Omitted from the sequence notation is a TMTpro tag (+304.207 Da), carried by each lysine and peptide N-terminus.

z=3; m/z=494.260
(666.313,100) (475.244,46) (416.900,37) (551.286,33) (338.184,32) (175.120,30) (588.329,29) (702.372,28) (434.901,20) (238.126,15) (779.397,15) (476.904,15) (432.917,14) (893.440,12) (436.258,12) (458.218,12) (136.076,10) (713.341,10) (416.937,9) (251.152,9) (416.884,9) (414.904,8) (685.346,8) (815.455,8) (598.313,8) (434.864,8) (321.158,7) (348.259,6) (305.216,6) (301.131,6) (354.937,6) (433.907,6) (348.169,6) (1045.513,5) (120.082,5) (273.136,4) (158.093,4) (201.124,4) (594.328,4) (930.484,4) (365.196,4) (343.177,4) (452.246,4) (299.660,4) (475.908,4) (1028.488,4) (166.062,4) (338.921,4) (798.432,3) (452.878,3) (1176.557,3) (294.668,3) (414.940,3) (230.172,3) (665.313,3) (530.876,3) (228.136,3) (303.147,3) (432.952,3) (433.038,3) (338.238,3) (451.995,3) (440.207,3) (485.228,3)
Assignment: MDDLNLHYR, probability 0.99
Modifications: only the fixed ones; Formula: C58[13C]7H102N16[15N]2O19S; Monoisotopic mass: 1479.7465 Da; Bond coverage: 8 of 8; Species: Mus musculus
Fragment assignments: immonium Y at 136.076, y1-NH3+ at 158.093, y1+ at 175.120, LN internal at 228.136, y3++ at 238.126, LH internal at 251.152, HY-CO internal at 273.136, y4++ at 294.668, HY internal at 301.131, whole tag at 305.216, y2-NH3+ at 321.158, y2+ at 338.184, y5-NH3++ at 343.177, NLH internal at 365.196, b1+ at 436.258, y3-NH3+ at 458.218, y3+ at 475.244, b2+ at 551.286, y4+ at 588.329, b3+ at 666.313, y5-NH3+ at 685.346, y5+ at 702.372, b4+ at 779.397, y6-NH3+ at 798.432, y6+ at 815.455, b5+ at 893.440, y7+ at 930.484, y8-NH3+ at 1028.488, y8+ at 1045.513

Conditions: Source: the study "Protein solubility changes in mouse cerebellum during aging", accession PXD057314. The material is from Mus musculus. Experimental condition: run type: fraction series; material: cerebellum; fraction: 64. Digested with trypsin. Setup: Orbitrap Exploris 480, HCD.